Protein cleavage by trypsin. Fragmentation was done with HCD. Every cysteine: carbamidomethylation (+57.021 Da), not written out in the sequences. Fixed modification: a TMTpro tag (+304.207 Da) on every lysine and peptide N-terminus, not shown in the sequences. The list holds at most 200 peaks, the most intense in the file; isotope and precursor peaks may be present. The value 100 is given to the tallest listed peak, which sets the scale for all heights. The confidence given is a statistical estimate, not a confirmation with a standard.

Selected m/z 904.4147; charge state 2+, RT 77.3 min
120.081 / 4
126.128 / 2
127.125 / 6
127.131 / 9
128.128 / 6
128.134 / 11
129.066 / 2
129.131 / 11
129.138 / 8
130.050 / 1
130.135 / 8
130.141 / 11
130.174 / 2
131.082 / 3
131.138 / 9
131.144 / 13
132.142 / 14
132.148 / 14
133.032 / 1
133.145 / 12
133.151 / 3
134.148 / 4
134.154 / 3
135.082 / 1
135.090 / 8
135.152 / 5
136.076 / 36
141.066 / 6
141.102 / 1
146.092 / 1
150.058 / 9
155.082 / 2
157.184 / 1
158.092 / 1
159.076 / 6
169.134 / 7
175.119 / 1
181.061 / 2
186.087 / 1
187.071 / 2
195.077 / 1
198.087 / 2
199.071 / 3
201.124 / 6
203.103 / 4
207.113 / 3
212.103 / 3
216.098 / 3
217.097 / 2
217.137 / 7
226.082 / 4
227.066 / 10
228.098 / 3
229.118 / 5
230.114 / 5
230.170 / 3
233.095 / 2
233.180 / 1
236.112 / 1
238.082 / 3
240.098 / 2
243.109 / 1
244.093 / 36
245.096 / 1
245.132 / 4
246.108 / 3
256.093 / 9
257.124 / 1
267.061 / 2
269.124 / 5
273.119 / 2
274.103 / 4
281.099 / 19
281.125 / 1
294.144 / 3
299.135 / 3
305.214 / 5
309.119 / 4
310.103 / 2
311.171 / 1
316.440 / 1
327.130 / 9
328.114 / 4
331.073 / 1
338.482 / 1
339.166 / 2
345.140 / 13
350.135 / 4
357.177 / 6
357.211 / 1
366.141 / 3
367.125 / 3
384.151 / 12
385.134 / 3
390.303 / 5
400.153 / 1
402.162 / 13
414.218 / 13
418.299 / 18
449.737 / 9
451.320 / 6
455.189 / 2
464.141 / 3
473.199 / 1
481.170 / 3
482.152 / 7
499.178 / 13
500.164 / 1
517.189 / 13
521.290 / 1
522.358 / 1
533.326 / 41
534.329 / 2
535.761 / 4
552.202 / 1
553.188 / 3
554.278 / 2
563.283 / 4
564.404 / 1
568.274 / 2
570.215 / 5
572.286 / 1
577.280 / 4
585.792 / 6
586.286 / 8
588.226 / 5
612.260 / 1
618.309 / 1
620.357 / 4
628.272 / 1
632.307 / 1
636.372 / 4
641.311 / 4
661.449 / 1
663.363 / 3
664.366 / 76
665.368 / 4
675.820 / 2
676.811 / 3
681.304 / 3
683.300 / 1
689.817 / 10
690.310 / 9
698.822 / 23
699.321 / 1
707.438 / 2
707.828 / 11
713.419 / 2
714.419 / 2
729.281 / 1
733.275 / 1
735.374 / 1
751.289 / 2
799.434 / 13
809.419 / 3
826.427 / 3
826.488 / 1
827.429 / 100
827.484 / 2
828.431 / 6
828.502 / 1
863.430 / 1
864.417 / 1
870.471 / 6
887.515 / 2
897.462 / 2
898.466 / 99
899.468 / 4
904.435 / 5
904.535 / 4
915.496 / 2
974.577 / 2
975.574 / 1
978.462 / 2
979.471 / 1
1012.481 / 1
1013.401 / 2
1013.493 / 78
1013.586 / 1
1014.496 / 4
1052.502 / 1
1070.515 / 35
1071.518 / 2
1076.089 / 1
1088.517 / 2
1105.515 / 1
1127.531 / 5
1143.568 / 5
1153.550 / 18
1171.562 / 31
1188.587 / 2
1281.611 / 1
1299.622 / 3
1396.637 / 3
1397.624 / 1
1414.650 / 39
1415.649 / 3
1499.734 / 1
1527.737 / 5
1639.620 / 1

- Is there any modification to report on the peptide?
  No modification to report.

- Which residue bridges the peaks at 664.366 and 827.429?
  That is a gap of 163.063, so it matches tyrosine (Y) (residue mass 163.063).

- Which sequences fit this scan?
  IDMYADGTQDLMM
How sure: 99%

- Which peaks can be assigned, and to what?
    126.13 reporter
  127.13 reporter
  127.13 reporter
  128.13 reporter
  128.13 reporter
  129.13 reporter
  129.14 reporter
  130.14 reporter
  130.14 reporter
  131.08 internal GT-CO
  131.14 reporter
  131.14 reporter
  132.14 reporter
  132.15 reporter
  133.15 reporter
  133.15 reporter
  134.15 reporter
  134.15 reporter
  135.15 reporter
  136.08 imm Y
  141.07 internal GT-H2O
  150.06 y1
  159.08 internal GT
  187.07 internal AD
  201.12 internal DL-CO
  212.10 internal TQ-H2O
  216.10 internal QD-CO
  217.14 internal LM-CO
  229.12 internal DL
  230.11 internal TQ
  244.09 internal QD
  245.10 internal QD isotope
  245.13 internal LM
  256.09 internal DGT-H2O
  274.10 internal DGT
  281.10 y2
  305.21 tag ion
  327.13 internal TQD-H2O
  345.14 internal TQD
  350.14 internal YAD
  357.18 internal QDL
  390.30 a1
  402.16 internal DGTQ
  418.30 b1
  533.33 b2
  534.33 b2 isotope
  636.37 a3
  664.37 b3
  665.37 b3 isotope
  799.43 a4
  809.42 b4-H2O
  827.43 b4
  828.43 b4 isotope
  870.47 a5
  898.47 b5
  899.47 b5 isotope
  1013.49 b6
  1014.50 b6 isotope
  1052.50 b7-H2O
  1070.52 b7
  1071.52 b7 isotope
  1143.57 a8
  1153.55 b8-H2O
  1171.56 b8
  1281.61 b9-H2O
  1299.62 b9
  1396.64 b10-H2O
  1414.65 b10
  1415.65 b10 isotope
  1499.73 a11
  1527.74 b11

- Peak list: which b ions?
  b1, b2, b3, b4, b5, b6, b7, b8, b9, b10 and b11.

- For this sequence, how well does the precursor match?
  The deviation from the calculated m/z of 904.4154 is -0.8 ppm.